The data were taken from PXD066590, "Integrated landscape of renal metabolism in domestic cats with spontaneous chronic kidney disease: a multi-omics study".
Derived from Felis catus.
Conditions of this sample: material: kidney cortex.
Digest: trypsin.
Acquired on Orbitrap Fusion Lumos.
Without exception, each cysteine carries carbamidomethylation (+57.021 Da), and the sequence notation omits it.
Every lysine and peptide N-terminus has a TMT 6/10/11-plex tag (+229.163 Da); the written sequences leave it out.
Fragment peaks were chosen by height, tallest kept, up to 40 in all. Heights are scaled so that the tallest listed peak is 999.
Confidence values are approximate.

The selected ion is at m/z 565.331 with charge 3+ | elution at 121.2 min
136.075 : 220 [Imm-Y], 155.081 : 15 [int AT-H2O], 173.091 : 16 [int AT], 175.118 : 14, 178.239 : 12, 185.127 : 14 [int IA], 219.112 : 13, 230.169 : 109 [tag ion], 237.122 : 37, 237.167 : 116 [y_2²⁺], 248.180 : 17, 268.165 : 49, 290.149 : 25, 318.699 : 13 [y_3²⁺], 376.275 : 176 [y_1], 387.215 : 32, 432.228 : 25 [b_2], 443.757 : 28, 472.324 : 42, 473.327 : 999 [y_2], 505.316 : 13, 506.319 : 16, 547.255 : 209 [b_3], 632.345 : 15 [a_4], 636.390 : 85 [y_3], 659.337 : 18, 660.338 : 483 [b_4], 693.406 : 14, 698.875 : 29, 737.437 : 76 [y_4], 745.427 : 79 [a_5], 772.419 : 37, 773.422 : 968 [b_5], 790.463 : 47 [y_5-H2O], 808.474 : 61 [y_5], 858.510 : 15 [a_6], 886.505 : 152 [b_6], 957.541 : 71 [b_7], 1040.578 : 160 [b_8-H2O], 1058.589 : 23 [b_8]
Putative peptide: SDDLLIATYPK [secure]
Chemical formula: C72[13C]8H130N14[15N]2O23 | Calculated mass: 1692.9704 Da | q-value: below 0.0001 | Protein: Sulfotransferase (SULT1C4, A0ABI7VZS8) | Protein's organism: Felis catus | Precursor neutral mass: 1692.971 Da